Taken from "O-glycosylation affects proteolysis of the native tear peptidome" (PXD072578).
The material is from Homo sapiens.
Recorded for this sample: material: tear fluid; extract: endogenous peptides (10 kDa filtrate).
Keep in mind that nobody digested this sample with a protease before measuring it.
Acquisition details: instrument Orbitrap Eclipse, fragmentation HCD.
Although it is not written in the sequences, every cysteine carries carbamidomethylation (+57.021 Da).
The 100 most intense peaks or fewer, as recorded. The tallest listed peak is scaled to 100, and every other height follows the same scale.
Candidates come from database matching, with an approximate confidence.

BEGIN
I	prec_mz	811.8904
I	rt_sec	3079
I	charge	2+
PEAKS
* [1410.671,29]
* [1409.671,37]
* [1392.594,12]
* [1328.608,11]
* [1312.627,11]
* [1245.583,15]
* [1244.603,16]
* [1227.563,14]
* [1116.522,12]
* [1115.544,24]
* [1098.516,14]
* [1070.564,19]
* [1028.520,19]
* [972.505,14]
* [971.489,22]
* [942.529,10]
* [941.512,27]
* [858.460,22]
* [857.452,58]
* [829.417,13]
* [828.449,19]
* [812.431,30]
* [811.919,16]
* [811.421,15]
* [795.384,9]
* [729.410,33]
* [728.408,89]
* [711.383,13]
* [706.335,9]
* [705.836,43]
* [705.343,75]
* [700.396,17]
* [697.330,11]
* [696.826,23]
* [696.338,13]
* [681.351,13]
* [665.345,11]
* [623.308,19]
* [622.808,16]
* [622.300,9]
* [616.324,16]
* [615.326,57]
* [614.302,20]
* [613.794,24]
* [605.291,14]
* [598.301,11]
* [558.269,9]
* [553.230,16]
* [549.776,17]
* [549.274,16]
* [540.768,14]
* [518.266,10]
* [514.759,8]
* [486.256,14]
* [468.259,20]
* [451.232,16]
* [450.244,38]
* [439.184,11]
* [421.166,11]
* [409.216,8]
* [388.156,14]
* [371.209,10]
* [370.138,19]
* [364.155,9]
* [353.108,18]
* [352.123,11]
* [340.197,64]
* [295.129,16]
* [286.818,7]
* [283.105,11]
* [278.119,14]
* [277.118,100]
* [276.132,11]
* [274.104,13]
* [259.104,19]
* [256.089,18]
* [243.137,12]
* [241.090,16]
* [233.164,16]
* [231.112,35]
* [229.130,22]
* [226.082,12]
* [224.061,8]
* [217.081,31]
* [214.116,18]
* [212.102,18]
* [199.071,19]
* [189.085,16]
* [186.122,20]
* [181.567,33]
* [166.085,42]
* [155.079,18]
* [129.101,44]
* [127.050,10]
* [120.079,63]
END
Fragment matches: 166.09 [y1]; 295.13 [y2]; 439.18 [y4]; 553.23 [y5]; 1312.63 [y12]; 1409.67 [y13]; 705.34 [y13^2+]; 214.12 [b3]; 828.45 [b9]; 941.51 [b10]; 1070.56 [b11]; 277.12 [y2-H2O]; 364.16 [y3-H2O]; 421.17 [y4-H2O]; 696.34 [y13-H2O^2+]; 696.83 [y13-NH3^2+]; 186.12 [a3]; 212.10 [internal-PGG]; 259.10 [internal-NGS]; 274.10 [internal-GSE]; 340.20 [internal-PGGK]; 468.26 [internal-PGGKQ]; 615.33 [internal-PGGKQF]; 120.08 [immonium F]; 278.12 [y2-H2O iso1]; 697.33 [y13-NH3^2+ iso1]; 1410.67 [y13 iso1]
ID: GGVPGGKQFIENGSEF
Probability: 0.99
Chemical formula: C72H107N19O24 | Matched intensity: 38% | From protein: Extracellular glycoprotein lacritin (LACRT, Q9GZZ8) | Location: 108-123 | Organism: Homo sapiens | Observed mass: 1621.766 Da | Order not shown by the fragments: G1-V3, G5-F9, G13-S14